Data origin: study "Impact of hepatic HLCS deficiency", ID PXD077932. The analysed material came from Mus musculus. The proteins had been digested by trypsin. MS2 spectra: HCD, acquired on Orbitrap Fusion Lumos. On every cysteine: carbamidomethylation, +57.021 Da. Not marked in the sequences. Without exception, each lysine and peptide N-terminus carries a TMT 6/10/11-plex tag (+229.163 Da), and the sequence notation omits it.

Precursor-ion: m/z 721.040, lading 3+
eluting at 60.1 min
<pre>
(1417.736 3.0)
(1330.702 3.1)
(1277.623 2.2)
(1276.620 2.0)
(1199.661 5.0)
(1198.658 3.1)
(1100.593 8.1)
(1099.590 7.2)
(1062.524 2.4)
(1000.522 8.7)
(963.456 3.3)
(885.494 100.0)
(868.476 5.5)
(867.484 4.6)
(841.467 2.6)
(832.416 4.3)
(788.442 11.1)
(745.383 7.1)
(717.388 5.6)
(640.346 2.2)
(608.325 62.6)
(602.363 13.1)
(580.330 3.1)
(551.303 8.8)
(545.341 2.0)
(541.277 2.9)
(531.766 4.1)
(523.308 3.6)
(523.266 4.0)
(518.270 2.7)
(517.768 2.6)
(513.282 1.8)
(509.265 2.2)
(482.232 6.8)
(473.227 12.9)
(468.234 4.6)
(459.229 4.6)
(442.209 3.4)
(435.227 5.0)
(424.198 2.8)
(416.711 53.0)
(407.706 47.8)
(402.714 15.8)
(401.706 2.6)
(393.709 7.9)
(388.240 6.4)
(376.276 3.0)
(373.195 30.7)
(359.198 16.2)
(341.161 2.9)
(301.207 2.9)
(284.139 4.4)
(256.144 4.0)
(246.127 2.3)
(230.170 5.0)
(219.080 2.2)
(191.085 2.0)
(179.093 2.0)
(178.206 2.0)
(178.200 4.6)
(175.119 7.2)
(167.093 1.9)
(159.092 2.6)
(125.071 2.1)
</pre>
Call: ASYGHSMVVDPWGTVVAR
ID confidence: 99%
PTMs: only the fixed ones
Formula: C94[13C]4H150N25[15N]O27S
Calculated mass: 2160.0989 Da
Cleavages seen: 14 of 17
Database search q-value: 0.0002
Precursor neutral mass: 2160.098 Da
Ions assigned: 175.119 y1 +R, 545.341 y5, 602.363 y6 +G, 788.442 y7 +W, 885.494 y8 +P, 1000.522 y9 +D, 1099.590 y10 +V, 1198.658 y11 +V, 301.207 b1 +A, 388.240 b2 +S, 551.303 b3 +Y, 608.325 b4 +G, 745.383 b5 +H, 373.195 b5++, 832.416 b6 +S, 416.711 b6++, 963.456 b7 +M, 482.232 b7++, 1062.524 b8 +V, 531.766 b8++, 1276.620 b10 +VD, 867.484 y8-H2O, 868.476 y8-NH3, 407.706 b6-H2O++, 473.227 b7-H2O++, 523.308 a3, 580.330 a4, 717.388 a5, 191.085 internal SM-CO, 219.080 internal SM, 256.144 internal PW-CO, 284.139 internal PW, 341.161 internal PWG, 442.209 internal PWGT, 541.277 internal PWGTV, 640.346 internal PWGTVV, 159.092 immonium W, 230.170 tag ion, 1100.593 y10 isotope, 1277.623 b10 isotope